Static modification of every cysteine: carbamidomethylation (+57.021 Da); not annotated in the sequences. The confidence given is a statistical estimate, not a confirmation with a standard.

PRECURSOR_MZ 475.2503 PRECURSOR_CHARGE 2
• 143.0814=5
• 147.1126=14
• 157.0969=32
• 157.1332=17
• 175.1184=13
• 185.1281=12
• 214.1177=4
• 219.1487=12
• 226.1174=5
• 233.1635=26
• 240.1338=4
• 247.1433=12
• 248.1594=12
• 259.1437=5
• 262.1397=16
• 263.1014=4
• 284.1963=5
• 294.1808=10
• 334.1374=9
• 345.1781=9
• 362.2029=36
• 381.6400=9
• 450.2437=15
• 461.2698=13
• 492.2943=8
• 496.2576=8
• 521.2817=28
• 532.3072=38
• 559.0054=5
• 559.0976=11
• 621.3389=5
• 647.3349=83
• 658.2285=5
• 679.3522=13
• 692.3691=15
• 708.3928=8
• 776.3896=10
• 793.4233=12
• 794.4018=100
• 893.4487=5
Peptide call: [Acetyl]-LFDAVNTK, 0.90
Modified residues: acetylation on the N-terminus | Calculated monoisotopic mass: 948.4916 Da | Error: -5.9 ppm | Share of listed intensity explained: 51% | Bond coverage: 7 of 7
Assigned peaks: 147.1126: y1 | 214.1177: int. VN | 248.1594: y2 | 263.1014: int. FD | 334.1374: int. FDA | 345.1781: y3-NH3 | 362.2029: y3 | 461.2698: y4 | 532.3072: y5 | 647.3349: y6 | 776.3896: y7-H2O | 794.4018: y7

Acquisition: The sample comes from Homo sapiens. The sample: strain: NB4; material: cells; medium: RPMI-1640; method: label-free nanoLC-MS/MS, Q Exactive, Top10 HCD. Cleaved with trypsin. MS2 fragmentation method: HCD.